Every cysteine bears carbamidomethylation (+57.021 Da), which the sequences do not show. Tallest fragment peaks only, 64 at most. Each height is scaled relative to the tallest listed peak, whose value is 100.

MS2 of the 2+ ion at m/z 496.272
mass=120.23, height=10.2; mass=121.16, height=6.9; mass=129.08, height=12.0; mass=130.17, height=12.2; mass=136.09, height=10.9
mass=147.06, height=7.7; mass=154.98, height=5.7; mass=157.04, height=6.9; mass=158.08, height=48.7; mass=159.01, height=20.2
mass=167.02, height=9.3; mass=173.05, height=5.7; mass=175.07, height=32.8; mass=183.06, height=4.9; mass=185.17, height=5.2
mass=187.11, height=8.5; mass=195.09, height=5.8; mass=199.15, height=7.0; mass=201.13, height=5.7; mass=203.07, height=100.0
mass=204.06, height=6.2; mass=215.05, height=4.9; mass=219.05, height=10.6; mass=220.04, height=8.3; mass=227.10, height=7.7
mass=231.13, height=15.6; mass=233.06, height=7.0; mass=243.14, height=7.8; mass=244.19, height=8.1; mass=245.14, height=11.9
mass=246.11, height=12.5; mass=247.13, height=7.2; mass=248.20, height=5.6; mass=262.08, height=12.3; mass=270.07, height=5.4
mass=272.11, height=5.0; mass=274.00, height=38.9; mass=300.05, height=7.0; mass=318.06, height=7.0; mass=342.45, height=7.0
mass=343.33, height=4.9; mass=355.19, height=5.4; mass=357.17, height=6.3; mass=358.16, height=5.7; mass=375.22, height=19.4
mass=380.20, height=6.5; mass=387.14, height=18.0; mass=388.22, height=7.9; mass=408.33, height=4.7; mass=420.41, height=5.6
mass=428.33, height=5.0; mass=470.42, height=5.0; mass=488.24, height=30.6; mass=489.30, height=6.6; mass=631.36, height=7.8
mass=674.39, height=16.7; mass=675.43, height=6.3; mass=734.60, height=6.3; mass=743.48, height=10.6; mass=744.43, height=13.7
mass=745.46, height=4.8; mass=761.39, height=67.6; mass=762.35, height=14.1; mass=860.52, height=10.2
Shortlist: {"MVSWIISR": "99%"}
Chemical formula: C45H74N12O11S | Theoretical neutral mass: 990.5321 Da | Matched intensity: 56% | Backbone bonds with an ion: 7 of 7 | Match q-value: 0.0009
Peak labels: 203.07 is a2; 761.39 is y6; 158.08 is y1-NH3; 175.07 is y1; 488.24 is y4; 375.22 is y3; 674.39 is y5; 231.13 is b2; 762.35 is y6 isotope; 744.43 is y6-NH3; 262.08 is y2; 245.14 is y2-NH3 or y4++; 743.48 is y6-H2O; 860.52 is y7; 244.19 is y2-H2O; 300.05 is b3-H2O; 318.06 is b3; 157.04 is y1-H2O; 489.30 is y4 isotope; 357.17 is y3-H2O; 675.43 is y5 isotope; 745.46 is y6-NH3 isotope

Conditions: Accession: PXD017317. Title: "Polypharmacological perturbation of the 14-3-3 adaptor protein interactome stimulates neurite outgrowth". The biological source of the sample is Rattus norvegicus. Experimental condition: material: cortical neuron lysate; time: 7 days in vitro; extract: GST-14-3-3 epsilon pull-down. Digestion was done with trypsin. The instrument was Orbitrap Fusion. Expect fragment mass errors of up to 0.5 m/z.